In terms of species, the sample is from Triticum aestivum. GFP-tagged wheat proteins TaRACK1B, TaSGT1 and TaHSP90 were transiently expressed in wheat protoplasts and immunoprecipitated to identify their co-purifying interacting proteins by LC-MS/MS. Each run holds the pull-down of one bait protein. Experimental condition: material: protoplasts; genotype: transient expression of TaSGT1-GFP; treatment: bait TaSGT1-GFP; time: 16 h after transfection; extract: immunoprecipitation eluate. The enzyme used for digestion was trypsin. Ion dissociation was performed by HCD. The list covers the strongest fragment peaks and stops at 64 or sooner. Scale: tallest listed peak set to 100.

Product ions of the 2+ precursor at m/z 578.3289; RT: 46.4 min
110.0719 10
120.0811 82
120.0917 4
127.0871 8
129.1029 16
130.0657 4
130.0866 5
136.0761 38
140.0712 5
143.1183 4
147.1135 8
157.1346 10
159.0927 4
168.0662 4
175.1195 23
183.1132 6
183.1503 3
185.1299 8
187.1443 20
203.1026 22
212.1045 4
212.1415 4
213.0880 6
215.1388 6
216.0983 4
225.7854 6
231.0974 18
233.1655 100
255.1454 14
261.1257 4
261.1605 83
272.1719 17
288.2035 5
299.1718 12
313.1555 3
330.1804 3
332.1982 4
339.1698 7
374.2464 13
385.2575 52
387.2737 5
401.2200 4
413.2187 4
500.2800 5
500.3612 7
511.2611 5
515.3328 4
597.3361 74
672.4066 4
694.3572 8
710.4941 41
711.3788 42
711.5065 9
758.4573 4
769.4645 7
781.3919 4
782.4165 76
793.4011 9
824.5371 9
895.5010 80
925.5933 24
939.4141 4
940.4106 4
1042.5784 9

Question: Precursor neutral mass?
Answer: Subtract 1.00728 from the m/z and multiply the result by 2: 1154.643 Da.

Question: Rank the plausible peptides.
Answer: LFLANPDLPR
Confidence: 0.99
Close rivals: none in contention

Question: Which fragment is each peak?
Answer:
mz,ion
175.12,y(1) +R
272.17,y(2) +P
385.26,y(3) +L
500.28,y(4) +D
597.34,y(5) +P
299.17,y(5)^2
711.38,y(6) +N
782.42,y(7) +A
895.50,y(8) +L
1042.58,y(9) +F
261.16,b(2) +LF
374.25,b(3) +L
255.15,y(2)-NH3
694.36,y(6)-NH3
233.17,a(2)
157.13,LA-CO internal
185.13,LA internal
212.10,NP internal
213.09,PD internal
332.20,FLA internal
120.08,imm(F)

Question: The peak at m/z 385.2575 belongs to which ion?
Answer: Assignment for m/z 385.2575: y(3), i.e. the last 3 residues (LPR), charge 1+.